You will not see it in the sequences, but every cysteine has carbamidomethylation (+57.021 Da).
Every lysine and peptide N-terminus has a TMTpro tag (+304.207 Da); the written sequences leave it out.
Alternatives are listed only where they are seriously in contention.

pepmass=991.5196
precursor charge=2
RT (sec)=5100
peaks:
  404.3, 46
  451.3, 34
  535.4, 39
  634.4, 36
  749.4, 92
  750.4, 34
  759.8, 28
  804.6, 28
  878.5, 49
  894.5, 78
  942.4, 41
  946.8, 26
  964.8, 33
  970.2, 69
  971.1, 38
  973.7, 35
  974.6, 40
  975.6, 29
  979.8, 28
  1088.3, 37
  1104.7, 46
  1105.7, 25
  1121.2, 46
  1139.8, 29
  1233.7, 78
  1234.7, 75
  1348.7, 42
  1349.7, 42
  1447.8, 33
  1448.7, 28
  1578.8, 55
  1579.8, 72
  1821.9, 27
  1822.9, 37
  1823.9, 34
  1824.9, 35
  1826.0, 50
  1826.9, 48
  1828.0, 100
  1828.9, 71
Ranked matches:
#1 VMVDENTWTNLLSR: 0.90
Formula: C80[13C]7H141N21[15N]2O27S
Theoretical neutral mass: 1981.0264 Da
Mass error: -0.9 ppm
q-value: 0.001
Organism: Homo sapiens
Fragment matches: [(404.3, "b1"), (535.4, "b2"), (634.4, "b3"), (749.4, "b4"), (750.4, "b4 isotope"), (878.5, "b5"), (1104.7, "y9"), (1105.7, "y9 isotope"), (1233.7, "y10"), (1234.7, "y10 isotope"), (1348.7, "y11"), (1349.7, "y11 isotope"), (1447.8, "y12"), (1448.7, "y12 isotope"), (1578.8, "y13")]

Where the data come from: Organism(s): Homo sapiens. Conditions of this sample: material: retina (macular punch inferior to fovea); mixed in multiplex: post-mortem interval 12 h and 18 h, 7 donors; fraction: high pH fraction 30% acetonitrile. Cleavage enzyme: trypsin. The measurements used Orbitrap Eclipse as the mass spectrometer and CID for fragmentation. Low-resolution MS/MS; allow 0.5 m/z on fragment masses.